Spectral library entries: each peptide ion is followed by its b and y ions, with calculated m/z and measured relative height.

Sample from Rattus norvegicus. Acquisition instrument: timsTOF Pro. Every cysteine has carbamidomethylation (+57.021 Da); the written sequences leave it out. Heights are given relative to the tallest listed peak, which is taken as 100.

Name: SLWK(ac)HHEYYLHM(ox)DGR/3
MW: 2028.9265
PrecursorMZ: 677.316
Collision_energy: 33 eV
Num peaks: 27
232.140 37 y2
316.134 62 y5²⁺
347.167 30 y3
387.203 42 b3
454.208 17 y7²⁺
494.203 32 y4
557.308 35 b4
562.270 54 b8²⁺
600.261 44 y9²⁺
631.262 45 y5
643.801 100 b9²⁺
668.791 38 y10²⁺
694.367 33 b5
700.343 51 b10²⁺
737.320 29 y11²⁺
744.346 25 y6
822.373 46 y12²⁺
842.390 45 b12²⁺
899.904 35 b13²⁺
907.409 36 y7
915.412 89 y13²⁺
960.469 6 b7
1070.472 25 y8
1123.532 28 b8
1199.515 26 y9
1286.595 36 b9
1399.679 14 b10

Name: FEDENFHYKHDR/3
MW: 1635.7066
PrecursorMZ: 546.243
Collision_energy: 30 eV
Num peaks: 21
277.118 12 b2
290.146 12 y2
392.145 9 b3
427.205 30 y3
428.215 11 y6²⁺
501.749 12 y7²⁺
521.188 7 b4
555.300 33 y4
558.770 29 y8²⁺
605.762 12 b9²⁺
623.292 34 y9²⁺
635.231 3 b5
674.291 12 b10²⁺
680.805 100 y10²⁺
718.363 29 y5
731.805 15 b11²⁺
745.326 80 y11²⁺
855.422 14 y6
919.358 4 b7
1002.490 7 y7
1116.533 5 y8

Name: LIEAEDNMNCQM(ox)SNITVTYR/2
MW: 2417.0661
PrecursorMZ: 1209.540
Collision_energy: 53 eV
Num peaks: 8
439.230 78 y3
556.298 47 b5
639.346 58 y5
671.325 100 b6
752.430 20 y6
916.408 63 b8
1100.541 30 y9
1190.482 59 b10

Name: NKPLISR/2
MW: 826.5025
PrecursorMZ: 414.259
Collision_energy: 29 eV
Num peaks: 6
243.145 17 b2
375.235 17 y3
488.319 22 y4
566.366 15 b5
585.372 100 y5
713.467 13 y6

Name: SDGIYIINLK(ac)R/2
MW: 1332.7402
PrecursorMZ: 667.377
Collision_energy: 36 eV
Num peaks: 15
203.066 13 b2
260.088 20 b3
345.224 26 y2
373.172 26 b4
458.309 12 y3
536.235 33 b5
572.352 40 y4
649.319 23 b6
685.436 100 y5
762.403 8 b7
798.520 55 y6
961.583 49 y7
989.530 16 b9
1074.667 10 y8
1131.688 9 y9

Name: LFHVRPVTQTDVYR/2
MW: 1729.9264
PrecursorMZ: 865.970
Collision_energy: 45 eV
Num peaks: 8
437.251 96 y3
497.287 38 b4
552.278 75 y4
653.388 11 b5
1078.553 67 y9
1078.616 13 b9
1179.663 11 b10
1294.690 100 b11

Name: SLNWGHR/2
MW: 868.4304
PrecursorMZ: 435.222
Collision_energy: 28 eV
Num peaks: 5
315.166 12 b3
369.199 29 y3
555.279 28 y4
669.322 100 y5
782.406 4 y6

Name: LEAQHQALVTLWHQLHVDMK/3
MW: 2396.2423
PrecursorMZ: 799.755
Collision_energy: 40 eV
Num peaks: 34
243.134 54 b2
278.153 12 y2
314.171 55 b3
393.180 53 y3
442.230 39 b4
492.249 12 y4
504.258 49 y8²⁺
579.289 33 b5
597.298 28 y9²⁺
629.308 45 y5
653.840 100 y10²⁺
704.364 60 y11²⁺
707.347 65 b6
742.392 33 y6
753.898 30 y12²⁺
764.407 26 b13²⁺
778.384 23 b7
828.436 33 b14²⁺
845.958 34 y14²⁺
870.450 40 y7
884.978 39 b15²⁺
891.468 25 b8
909.988 34 y15²⁺
953.508 41 b16²⁺
978.517 43 y16²⁺
990.537 24 b9
1003.042 33 b17²⁺
1007.509 24 y8
1060.555 48 b18²⁺
1078.065 32 y18²⁺
1126.076 30 b19²⁺
1193.588 38 y9
1204.668 5 b11
1390.748 32 b12

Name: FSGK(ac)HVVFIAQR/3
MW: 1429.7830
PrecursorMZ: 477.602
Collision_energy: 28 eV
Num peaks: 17
235.108 29 b2
303.178 33 y2
349.685 32 b6²⁺
374.215 37 y3
485.285 54 y8²⁺
487.299 30 y4
570.338 47 y9²⁺
598.849 100 y10²⁺
599.294 51 b5
634.367 70 y5
642.365 77 y11²⁺
698.362 56 b6
733.436 50 y6
797.430 43 b7
832.504 99 y7
944.499 4 b8
969.563 41 y8